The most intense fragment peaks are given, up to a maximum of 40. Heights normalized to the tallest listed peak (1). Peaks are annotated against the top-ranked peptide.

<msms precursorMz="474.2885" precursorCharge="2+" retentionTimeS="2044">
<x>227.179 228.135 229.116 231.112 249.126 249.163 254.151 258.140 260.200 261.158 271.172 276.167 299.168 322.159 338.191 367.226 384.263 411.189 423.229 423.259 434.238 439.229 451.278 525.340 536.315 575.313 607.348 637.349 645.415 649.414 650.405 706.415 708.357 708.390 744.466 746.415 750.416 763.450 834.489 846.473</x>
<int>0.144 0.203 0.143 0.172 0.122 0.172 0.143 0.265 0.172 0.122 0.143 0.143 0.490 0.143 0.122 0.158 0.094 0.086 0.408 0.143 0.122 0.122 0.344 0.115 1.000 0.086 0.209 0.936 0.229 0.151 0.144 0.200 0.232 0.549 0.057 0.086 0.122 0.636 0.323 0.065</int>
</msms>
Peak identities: y2 +TR at 276.17, y3 +F at 423.23, y4 +L at 536.32, y5 +L at 649.41, y6 +N at 763.45, y7 +A at 834.49, b3 +LAN at 299.17, b5 +LL at 525.34, y6-NH3 at 746.42, a3 at 271.17
Best match: LANLLFTR
Certainty: 50%
Could also be: LANILFTR, 50%
These differ only by I and L, which have the same mass.

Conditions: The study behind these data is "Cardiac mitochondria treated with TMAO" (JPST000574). Taxon: Mus musculus. Sample conditions: run type: fraction series; material: cardiac mitochondria; extract: SDS-PAGE in-gel tryptic digest. Digestion was done with trypsin. Note that the instrument was TripleTOF 5600.